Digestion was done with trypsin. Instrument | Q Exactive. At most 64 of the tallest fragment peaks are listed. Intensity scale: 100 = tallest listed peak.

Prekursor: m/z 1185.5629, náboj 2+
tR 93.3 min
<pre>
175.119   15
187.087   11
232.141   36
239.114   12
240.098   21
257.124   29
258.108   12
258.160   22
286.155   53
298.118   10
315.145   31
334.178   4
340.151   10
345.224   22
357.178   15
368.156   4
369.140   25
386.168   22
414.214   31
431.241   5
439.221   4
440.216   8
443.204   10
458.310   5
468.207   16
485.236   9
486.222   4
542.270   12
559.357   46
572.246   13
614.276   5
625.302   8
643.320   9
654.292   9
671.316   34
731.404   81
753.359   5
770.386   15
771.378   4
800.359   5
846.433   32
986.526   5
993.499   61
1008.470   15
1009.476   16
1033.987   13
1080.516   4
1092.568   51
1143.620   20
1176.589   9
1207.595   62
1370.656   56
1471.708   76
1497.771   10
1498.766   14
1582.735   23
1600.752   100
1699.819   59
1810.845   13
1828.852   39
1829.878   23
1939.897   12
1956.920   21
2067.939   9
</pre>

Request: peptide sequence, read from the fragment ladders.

A precursor at m/z 1185.5629 with charge 2+ means a neutral mass of 2369.111 Da.

The y ladder begins at 19.018 (water plus a proton) and is read from the C-terminus:
y1 175.119: +156.101 = R
y2 232.141: +57.022 = G
y3 345.224: +113.083 = L/I
y4 458.310: +113.086 = L/I
y5 559.357: +101.047 = T
y7 731.404: +172.047 = a gap that could be D + G
y8 846.433: +115.029 = D
y9 993.499: +147.066 = F
y10 1092.568: +99.069 = V
y11 1207.595: +115.027 = D
y12 1370.656: +163.061 = Y
y13 1471.708: +101.052 = T
y14 1600.752: +129.044 = E
y15 1699.819: +99.067 = V
y16 1828.852: +129.033 = E
y17 1956.920: +128.068 = Q
From the last y ion to the intact peptide (MH+): 413.20 = residues left unassigned

The b series goes from the N-terminus, and its starting value is a proton (1.007):
b2 286.155: +285.148 = a gap that could be E + R, or V + W
b3 414.214: +128.059 = Q
b4 542.270: +128.056 = Q
b5 671.316: +129.046 = E
b6 770.386: +99.070 = V

These singly charged ions give only part of the sequence: <gap 285.148>QQEVETYDVFD<gap 172.047>TLLGR. I and L are not distinguished.

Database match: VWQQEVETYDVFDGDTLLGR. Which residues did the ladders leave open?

The gap of 285.148 is VW, calculated 285.148.
The gap of 172.047 is GD, calculated 172.048.
Peptide mass: 2369.118 Da (calculated).

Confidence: firm
Peak annotations: 1600.75 is y14, 731.40 is y7, 1471.71 is y13, 1207.60 is y11, 993.50 is y9, 1699.82 is y15, 1370.66 is y12, 286.16 is b2, 1092.57 is y10, 559.36 is y5, 1828.85 is y16, 232.14 is y2, 671.32 is b5, 846.43 is y8, 315.15 is int(WQ), 414.21 is b3, 257.12 is int(QQ), 1582.74 is y14-H2O, 345.22 is y3, 258.16 is a2, 386.17 is int(QQE), 240.10 is int(QE-H2O), 1956.92 is y17, 357.18 is int(QEV), 175.12 is y1, 770.39 is b6, 1810.85 is y16-H2O, 572.25 is int(WQQE), 1033.99 is y18-H2O 2+, 542.27 is b4, 1939.90 is y17-NH3, 258.11 is int(QE), 443.20 is int(WQQ), 485.24 is int(QQEV), 2067.94 is y18-NH3, 643.32 is a5, 654.29 is b5-NH3, 458.31 is y4, 753.36 is b6-NH3, 368.16 is int(QQE-H2O), 486.22 is int(QEVE)